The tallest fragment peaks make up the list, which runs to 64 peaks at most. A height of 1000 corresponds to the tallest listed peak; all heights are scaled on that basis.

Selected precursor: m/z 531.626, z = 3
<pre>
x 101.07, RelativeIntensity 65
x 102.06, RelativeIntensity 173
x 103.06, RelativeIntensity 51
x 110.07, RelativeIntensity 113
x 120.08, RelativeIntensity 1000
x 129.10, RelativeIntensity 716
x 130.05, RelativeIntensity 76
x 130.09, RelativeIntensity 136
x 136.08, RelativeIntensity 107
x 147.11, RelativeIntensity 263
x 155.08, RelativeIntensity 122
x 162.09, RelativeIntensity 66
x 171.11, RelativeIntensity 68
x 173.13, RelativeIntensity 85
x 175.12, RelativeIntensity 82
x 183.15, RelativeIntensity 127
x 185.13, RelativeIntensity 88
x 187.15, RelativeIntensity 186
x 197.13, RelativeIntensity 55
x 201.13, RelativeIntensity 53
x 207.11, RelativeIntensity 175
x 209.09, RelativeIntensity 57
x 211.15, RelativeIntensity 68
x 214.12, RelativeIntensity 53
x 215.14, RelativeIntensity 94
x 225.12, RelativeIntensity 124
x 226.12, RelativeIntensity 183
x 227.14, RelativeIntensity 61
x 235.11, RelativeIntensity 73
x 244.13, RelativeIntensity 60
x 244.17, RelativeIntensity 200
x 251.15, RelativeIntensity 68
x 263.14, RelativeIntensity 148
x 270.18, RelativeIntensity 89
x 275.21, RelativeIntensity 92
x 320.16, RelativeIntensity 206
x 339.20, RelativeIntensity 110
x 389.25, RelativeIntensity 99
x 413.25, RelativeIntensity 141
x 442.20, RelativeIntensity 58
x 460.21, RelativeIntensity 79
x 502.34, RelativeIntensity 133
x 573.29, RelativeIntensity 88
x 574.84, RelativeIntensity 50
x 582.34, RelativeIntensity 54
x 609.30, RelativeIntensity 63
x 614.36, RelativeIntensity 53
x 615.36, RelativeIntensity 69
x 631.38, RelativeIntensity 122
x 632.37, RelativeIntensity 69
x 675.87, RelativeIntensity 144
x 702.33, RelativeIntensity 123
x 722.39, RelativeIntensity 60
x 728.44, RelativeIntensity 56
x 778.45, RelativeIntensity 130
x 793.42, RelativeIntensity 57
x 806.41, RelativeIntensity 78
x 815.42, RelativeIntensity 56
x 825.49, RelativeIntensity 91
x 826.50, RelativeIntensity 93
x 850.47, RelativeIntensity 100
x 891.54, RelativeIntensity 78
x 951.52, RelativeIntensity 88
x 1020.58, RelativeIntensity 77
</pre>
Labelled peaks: y1 (147.11), y2 (275.21), y3 (389.25), y4 (502.34), y5 (631.38), y6 (778.45), y7 (891.54), y8 (1020.58), y9++ (574.84), y11++ (675.87), b1 (130.05), b5 (573.29), b6 (702.33), b7 (815.42), y1-H2O (129.10), y1-NH3 (130.09), y5-NH3 (614.36), b2-H2O (225.12), a1 (102.06), a2 (215.14), internal-SDKE (460.21), imm(F) (120.08)
Candidates, best first:
  [Acetyl]-SLSDKELFELNKK (confidence 99%)
Calculated mass: 1591.8457 Da | Bonds covered: 11 of 12 | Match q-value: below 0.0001 | Protein's organism: Candida albicans | Precursor neutral mass: 1591.856 Da | Residues the ladder does not order: S3-D4

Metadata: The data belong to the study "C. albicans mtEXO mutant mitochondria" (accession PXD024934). Sample organism: Candida albicans. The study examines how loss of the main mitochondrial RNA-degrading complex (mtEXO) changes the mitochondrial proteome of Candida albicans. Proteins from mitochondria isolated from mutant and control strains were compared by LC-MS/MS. The sample: material: isolated mitochondria; extract: FASP trypsin digest. Proteolysis was carried out with trypsin. Acquisition: HCD on LTQ Orbitrap Elite.